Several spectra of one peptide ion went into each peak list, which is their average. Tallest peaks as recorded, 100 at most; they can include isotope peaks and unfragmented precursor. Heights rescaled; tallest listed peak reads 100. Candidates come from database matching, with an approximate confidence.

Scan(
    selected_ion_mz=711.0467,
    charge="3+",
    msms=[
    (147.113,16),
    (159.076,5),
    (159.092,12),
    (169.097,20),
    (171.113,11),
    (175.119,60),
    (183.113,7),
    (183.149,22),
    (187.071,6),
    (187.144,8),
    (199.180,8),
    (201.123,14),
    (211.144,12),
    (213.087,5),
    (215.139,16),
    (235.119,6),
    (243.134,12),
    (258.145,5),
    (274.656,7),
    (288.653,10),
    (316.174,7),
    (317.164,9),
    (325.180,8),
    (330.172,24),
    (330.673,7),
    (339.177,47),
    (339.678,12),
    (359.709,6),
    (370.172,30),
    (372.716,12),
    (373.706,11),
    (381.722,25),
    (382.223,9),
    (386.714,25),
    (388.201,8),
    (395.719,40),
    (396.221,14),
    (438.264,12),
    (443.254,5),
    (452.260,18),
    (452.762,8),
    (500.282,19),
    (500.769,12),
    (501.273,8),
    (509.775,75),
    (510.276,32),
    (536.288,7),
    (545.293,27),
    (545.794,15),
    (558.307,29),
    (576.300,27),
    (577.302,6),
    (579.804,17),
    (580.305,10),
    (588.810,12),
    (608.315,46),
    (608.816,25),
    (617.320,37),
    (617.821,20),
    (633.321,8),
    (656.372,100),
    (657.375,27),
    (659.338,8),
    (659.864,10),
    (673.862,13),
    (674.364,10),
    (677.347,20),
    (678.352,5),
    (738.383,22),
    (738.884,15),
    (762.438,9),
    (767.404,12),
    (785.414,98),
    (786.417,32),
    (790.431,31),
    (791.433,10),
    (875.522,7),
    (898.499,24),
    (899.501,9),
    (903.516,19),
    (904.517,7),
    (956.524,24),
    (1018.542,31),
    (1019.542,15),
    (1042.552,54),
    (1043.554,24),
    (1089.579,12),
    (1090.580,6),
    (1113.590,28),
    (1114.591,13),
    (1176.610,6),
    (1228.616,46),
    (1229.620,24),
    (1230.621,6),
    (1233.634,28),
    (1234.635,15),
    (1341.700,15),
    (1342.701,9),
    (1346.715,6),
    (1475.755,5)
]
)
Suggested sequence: ANRPHTLIDASGLEVGLPDR
Posterior probability: 99%
Modified residues: none
Share of listed intensity explained: 86%
Species: Escherichia coli
Residues whose order the peaks leave open: A1-H5, V15-G16, L17-D19
Annotated peaks:
- 175.119: y1
- 500.282: y4
- 656.372: y6
- 785.414: y7
- 898.499: y8
- 1042.552: y10
- 1113.590: y11
- 1228.616: y12
- 1341.700: y13
- 576.300: b5
- 288.653: b5++
- 677.347: b6
- 339.177: b6++
- 790.431: b7
- 395.719: b7++
- 903.516: b8
- 452.260: b8++
- 1018.542: b9
- 509.775: b9++
- 1089.579: b10
- 545.293: b10++
- 1176.610: b11
- 588.810: b11++
- 1233.634: b12
- 617.320: b12++
- 1346.715: b13
- 673.862: b13++
- 1475.755: b14
- 738.383: b14++
- 370.172: y3-NH3
- 767.404: y7-H2O
- 659.338: b6-H2O
- 330.172: b6-H2O++
- 386.714: b7-H2O++
- 443.254: b8-H2O++
- 500.769: b9-H2O++
- 536.288: b10-H2O++
- 579.804: b11-H2O++
- 608.315: b12-H2O++
- 762.438: a7
- 875.522: a8
- 159.076: internal AS
- 171.113: internal GL
- 183.149: internal LP-CO
- 187.071: internal DA
- 187.144: internal TL-CO
- 211.144: internal LP
- 213.087: internal PD
- 215.139: internal TL
- 235.119: internal PH
- 243.134: internal LE
- 258.145: internal SGL
- 330.673: b6-H2O++ isotope
- 339.678: b6++ isotope
- 396.221: b7++ isotope
- 452.762: b8++ isotope
- 501.273: b9-H2O++ isotope
- 510.276: b9++ isotope
- 545.794: b10++ isotope
- 577.302: b5 isotope
- 580.305: b11-H2O++ isotope
- 608.816: b12-H2O++ isotope
- 617.821: b12++ isotope
- 657.375: y6 isotope
- 674.364: b13++ isotope
- 678.352: b6 isotope
- 738.884: b14++ isotope
- 786.417: y7 isotope
- 791.433: b7 isotope
- 899.501: y8 isotope
- 904.517: b8 isotope
- 1019.542: b9 isotope
- 1043.554: y10 isotope
- 1090.580: b10 isotope
- 1114.591: y11 isotope
- 1229.620: y12 isotope
- 1230.621: y12 2nd isotope
- 1234.635: b12 isotope
- 1342.701: y13 isotope

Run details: The sample is from Escherichia coli. The experiment used HCD for fragmentation.